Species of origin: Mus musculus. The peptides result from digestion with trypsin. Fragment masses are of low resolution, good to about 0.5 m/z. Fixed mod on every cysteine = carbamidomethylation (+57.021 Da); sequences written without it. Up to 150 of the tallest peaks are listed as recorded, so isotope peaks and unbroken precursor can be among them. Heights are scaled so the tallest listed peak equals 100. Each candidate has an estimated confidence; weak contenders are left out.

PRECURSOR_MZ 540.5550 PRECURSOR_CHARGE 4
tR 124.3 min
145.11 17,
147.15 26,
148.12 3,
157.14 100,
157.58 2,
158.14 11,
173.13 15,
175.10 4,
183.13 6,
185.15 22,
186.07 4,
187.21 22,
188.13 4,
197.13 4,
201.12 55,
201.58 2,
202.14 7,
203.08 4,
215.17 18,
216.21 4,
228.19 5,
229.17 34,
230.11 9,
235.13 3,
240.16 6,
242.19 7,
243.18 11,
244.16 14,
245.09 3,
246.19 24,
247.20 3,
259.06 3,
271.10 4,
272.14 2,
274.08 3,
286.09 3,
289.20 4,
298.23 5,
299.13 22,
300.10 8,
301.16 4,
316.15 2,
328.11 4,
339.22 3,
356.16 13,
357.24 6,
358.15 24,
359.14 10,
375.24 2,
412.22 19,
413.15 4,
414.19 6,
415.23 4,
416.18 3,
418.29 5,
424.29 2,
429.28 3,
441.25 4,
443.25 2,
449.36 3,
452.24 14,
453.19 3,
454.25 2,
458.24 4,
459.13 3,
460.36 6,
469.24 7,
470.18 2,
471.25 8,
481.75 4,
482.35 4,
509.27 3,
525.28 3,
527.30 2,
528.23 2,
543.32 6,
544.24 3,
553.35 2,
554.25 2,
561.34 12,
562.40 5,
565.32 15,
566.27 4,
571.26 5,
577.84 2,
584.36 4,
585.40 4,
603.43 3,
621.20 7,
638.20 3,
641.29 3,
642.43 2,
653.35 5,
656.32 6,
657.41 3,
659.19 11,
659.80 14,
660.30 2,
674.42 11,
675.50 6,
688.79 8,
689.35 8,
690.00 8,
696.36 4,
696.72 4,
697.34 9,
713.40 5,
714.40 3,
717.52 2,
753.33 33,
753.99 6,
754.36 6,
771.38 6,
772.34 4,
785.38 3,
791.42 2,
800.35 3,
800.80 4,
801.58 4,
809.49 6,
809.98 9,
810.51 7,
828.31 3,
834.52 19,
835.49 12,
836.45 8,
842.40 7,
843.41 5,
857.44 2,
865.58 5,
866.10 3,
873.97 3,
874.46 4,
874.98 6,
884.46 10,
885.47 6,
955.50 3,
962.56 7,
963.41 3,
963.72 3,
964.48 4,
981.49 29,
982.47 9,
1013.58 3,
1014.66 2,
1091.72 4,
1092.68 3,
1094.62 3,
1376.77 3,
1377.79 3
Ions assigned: {"147.15": "y1 +K", "246.19": "y2 +V", "460.36": "y4 +TI", "561.34": "y5 +T", "674.42": "y6 +L", "834.52": "y7 +C", "962.56": "y8 +K", "1091.72": "y9 +E", "1376.77": "y12 +GDI", "689.35": "y12(2+)", "753.33": "y13(2+) +K", "809.49": "y14(2+) +L", "873.97": "y15(2+) +E", "659.19": "y17(3+) +DL", "185.15": "b2 +AL", "955.50": "b9", "228.19": "y2-H2O", "229.17": "y2-NH3", "543.32": "y5-H2O", "157.14": "a2", "544.24": "y5-H2O+i", "562.40": "y5+i", "675.50": "y6+i", "835.49": "y7+i", "963.41": "y8+i", "1092.68": "y9+i"}
Matches:
* ALDLELKGDIEKCLTTIVK (0.99)
Mods: only the fixed ones
Chemical formula: C95H167N23O31S
Calculated mass: 2158.1919 Da
Observed mass: 2158.191 Da